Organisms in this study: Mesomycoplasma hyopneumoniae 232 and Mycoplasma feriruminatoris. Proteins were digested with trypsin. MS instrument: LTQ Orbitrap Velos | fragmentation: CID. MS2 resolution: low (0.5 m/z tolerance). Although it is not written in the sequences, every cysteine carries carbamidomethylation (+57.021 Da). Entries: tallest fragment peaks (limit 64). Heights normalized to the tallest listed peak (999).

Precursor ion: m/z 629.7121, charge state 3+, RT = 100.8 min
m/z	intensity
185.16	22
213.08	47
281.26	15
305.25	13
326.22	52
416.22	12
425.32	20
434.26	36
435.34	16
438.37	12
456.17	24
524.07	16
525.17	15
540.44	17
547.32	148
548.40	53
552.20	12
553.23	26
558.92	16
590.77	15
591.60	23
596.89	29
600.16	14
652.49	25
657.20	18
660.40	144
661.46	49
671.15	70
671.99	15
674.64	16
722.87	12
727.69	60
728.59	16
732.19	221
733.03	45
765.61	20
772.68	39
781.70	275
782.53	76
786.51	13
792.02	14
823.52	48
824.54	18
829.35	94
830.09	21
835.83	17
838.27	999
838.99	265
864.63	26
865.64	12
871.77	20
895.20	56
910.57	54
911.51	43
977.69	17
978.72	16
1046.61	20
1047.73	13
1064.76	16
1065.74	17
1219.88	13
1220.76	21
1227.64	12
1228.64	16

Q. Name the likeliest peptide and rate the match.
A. VLLVDKPVLSYILESAK
Probability: 0.99

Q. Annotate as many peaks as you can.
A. 185.16 -> a2, 326.22 -> b3, 425.32 -> b4, 434.26 -> y4, 547.32 -> y5, 548.40 -> y5+i, 596.89 -> y16^3, 660.40 -> y6, 661.46 -> y6+i, 671.15 -> b12^2, 727.69 -> b13^2, 732.19 -> y13^2, 781.70 -> y14^2, 823.52 -> y7, 824.54 -> y7+i, 829.35 -> y15-H2O^2 or y15-NH3^2, 838.27 -> y15^2, 864.63 -> b8, 865.64 -> b8+i, 910.57 -> y8, 977.69 -> b9

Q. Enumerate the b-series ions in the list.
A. b3, b4, b8, b9, b12 and b13.

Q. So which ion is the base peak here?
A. m/z 838.27: y15^2, the last 15 residues (LVDKPVLSYILESAK), charge 2+.

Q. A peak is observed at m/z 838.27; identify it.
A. m/z 838.27 is assigned as y15^2, that is, the last 15 residues (LVDKPVLSYILESAK), charge 2+.